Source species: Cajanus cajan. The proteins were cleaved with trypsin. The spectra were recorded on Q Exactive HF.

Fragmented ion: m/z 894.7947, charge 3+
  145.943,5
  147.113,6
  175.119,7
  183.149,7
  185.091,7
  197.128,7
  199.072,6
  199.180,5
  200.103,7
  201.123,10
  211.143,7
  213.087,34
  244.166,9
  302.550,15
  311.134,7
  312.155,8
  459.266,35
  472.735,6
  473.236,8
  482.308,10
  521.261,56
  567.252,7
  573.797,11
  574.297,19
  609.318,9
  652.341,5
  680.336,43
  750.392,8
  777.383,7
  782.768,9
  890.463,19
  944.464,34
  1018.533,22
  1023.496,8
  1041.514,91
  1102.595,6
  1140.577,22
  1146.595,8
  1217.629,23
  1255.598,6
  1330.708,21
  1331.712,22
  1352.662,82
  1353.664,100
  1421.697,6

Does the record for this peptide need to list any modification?
No.

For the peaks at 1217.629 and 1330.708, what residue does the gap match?
A gap of 113.079 fits leucine or isoleucine (L/I), residue mass 113.084.

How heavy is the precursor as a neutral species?
M = (m/z − 1.00728) × 3 = 2681.362 Da.

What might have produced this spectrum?
LSGDHGLPLQQALPDVPPAMADAVNR
Match probability: 99%

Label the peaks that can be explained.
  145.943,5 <?>
  147.113,6 <?>
  175.119,7 <y1>
  183.149,7 <int(LP-28)>
  185.091,7 <int(PD-28)>
  197.128,7 <int(VP)>
  199.072,6 <?>
  199.180,5 <?>
  200.103,7 <int(QA)>
  201.123,10 <b2>
  211.143,7 <int(LP)>
  213.087,34 <int(PD)>
  244.166,9 <?>
  302.550,15 <?>
  311.134,7 <?>
  312.155,8 <int(PDV)>
  459.266,35 <y4>
  472.735,6 <y9^2>
  473.236,8 <?>
  482.308,10 <?>
  521.261,56 <y10^2>
  567.252,7 <b6>
  573.797,11 <b11^2>
  574.297,19 <y5>
  609.318,9 <b12^2>
  652.341,5 <a7>
  680.336,43 <b7>
  750.392,8 <?>
  777.383,7 <b8>
  782.768,9 <?>
  890.463,19 <b9>
  944.464,34 <y9>
  1018.533,22 <b10>
  1023.496,8 <y10-18>
  1041.514,91 <y10>
  1102.595,6 <?>
  1140.577,22 <y11>
  1146.595,8 <b11>
  1217.629,23 <b12>
  1255.598,6 <y12>
  1330.708,21 <b13>
  1331.712,22 <b13 M+1>
  1352.662,82 <y13>
  1353.664,100 <y13 M+1>
  1421.697,6 <?>

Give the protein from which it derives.
Uncharacterized protein (KK1_004254, A0A151ST65), residues 344 to 369.

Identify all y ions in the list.
y1, y4, y5, y9, y10, y11, y12 and y13.

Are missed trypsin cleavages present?
Count: 0.

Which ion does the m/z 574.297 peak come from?
What appears at m/z 574.297 is y5, namely the last 5 residues (DAVNR), charge 1+.